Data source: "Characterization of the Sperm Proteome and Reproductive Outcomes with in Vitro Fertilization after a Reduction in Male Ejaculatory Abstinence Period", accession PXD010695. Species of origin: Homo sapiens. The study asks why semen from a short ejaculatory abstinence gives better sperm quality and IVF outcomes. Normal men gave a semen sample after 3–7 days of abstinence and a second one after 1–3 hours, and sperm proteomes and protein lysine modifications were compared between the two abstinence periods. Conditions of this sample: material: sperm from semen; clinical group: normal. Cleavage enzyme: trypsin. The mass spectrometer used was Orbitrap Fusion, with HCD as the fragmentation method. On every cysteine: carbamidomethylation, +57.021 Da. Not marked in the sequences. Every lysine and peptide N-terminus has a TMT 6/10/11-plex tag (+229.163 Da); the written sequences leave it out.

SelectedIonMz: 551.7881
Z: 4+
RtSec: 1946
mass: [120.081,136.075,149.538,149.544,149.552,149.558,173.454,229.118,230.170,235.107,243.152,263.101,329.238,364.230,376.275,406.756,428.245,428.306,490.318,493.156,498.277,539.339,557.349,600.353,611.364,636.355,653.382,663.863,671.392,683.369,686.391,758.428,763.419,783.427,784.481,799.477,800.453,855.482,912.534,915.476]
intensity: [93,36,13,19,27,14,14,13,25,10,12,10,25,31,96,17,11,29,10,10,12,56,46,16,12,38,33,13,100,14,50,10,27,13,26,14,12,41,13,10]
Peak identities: 120.081 Imm-F | 136.075 Imm-Y | 229.118 internal-VE | 230.170 tag ion | 235.107 internal-DF-CO | 263.101 internal-DF | 329.238 b1 | 376.275 y1 | 428.306 b2 | 493.156 internal-DDFD | 539.339 y2 | 557.349 b3 | 636.355 y3-NH3 | 653.382 y3 | 671.392 b4 | 783.427 y4-NH3 | 784.481 b5 | 800.453 y4 | 912.534 b6 | 915.476 y5
Interpretation: VVENLQDDFDFNYK, probability 99%
Modifications: only the fixed ones | Calculated mass: 2203.1203 Da | Error: +1.4 ppm | Matched intensity: 65% | Cleavages seen: 11 of 13 | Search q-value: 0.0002 | Species: Homo sapiens | Measured neutral mass: 2203.123 Da